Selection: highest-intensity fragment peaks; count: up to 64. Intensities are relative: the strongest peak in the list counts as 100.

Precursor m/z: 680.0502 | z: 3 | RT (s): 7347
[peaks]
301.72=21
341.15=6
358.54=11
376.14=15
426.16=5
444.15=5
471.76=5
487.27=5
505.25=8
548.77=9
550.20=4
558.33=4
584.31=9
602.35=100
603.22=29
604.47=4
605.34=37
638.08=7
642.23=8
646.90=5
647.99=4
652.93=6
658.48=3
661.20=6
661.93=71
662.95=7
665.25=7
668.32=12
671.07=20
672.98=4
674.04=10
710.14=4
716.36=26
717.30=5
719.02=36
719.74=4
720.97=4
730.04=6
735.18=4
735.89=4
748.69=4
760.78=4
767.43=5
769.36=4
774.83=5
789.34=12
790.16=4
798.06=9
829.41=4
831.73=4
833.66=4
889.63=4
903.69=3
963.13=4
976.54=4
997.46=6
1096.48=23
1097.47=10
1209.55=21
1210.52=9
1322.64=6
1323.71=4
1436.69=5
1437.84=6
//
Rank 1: TLASAGGPDNLVLLNPEK[+229.1629]
Match probability: 99%
Modified residues: a TMT 6/10/11-plex tag on K18
Formula: C87[13C]4H153N22[15N]O29
Error: -1.0 ppm
Intensity explained: 77%
Source protein: Alpha-adducin (ADD1, P35611)
Residues: 331-348
Organism: Homo sapiens
Precursor neutral mass: 2037.129 Da
Residues whose order the peaks leave open: T1-S4, P8-L11
Assigned peaks:
602.35: y3
661.93: b14^2+
605.34: b13^2+
719.02: b15^2+
603.22: y3 iso1
716.36: y4
1096.48: b12
301.72: y3^2+
1209.55: b13
376.14: y1
789.34: y13-17^2+ or y13-18^2+
358.54: y4^2+
674.04: precursor-18^3+
1097.47: b12 iso1
584.31: y3-18
798.06: y13^2+
1210.52: b13 iso1
548.77: b12^2+
505.25: y2
997.46: b11
652.93: b14-18^2+
1437.84: b15 iso1
1322.64: b14
1436.69: b15
717.30: y4 iso1
426.16: b5-18
767.43: b16^2+
471.76: y6^2+
487.27: y2-18
444.15: b5
829.41: y5
833.66: y14^2+
1323.71: b14 iso1
558.33: b7
769.36: y12^2+

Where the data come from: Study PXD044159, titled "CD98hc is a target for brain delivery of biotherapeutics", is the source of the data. Species of origin: Homo sapiens. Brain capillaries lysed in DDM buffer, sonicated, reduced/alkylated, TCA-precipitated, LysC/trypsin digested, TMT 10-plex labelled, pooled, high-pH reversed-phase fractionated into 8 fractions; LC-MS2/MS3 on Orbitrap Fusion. The proteins underwent trypsin digestion. Note that the data were acquired on Orbitrap Fusion with CID fragmentation. Fragment tolerance: 0.5 m/z.